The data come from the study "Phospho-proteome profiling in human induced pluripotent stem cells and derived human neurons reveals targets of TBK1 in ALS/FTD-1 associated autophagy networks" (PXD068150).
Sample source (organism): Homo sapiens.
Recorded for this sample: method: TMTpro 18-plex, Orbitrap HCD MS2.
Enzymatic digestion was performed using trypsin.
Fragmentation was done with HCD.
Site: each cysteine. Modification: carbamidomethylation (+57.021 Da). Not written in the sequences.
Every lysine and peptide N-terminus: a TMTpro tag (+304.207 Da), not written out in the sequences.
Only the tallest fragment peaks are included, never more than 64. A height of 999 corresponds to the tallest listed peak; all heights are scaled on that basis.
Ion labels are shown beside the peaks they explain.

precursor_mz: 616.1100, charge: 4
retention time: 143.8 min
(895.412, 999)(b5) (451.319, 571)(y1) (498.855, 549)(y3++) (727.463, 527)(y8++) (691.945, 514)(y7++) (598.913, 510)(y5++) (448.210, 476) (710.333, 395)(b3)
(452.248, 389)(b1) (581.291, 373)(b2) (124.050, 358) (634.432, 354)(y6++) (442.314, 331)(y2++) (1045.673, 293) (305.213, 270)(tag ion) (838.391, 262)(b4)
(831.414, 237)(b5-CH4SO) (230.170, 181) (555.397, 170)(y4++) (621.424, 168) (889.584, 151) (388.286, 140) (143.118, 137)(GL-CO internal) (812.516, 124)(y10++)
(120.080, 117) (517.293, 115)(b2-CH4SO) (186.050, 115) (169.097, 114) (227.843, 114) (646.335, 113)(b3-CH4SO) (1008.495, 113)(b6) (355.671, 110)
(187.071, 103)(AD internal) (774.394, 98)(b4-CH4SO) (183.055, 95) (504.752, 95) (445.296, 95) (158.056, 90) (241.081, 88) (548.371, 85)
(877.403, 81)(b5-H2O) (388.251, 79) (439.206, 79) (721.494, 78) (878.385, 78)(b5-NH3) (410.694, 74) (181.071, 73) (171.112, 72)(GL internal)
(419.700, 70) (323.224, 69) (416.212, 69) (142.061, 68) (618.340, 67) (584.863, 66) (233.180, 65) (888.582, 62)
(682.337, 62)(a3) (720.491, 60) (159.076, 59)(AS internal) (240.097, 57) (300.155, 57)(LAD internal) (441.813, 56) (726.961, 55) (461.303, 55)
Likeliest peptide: M(+15.99)EEQGLADASLLKK
Probability correct: 0.99
Calculated monoisotopic mass: 2460.4079 Da
Bond coverage: 13 of 13
Protein: Ataxin-10 (ATXN10, Q9UBB4)
Protein positions: 439-452
Neutral mass: 2460.411 Da
Order not shown by the fragments: none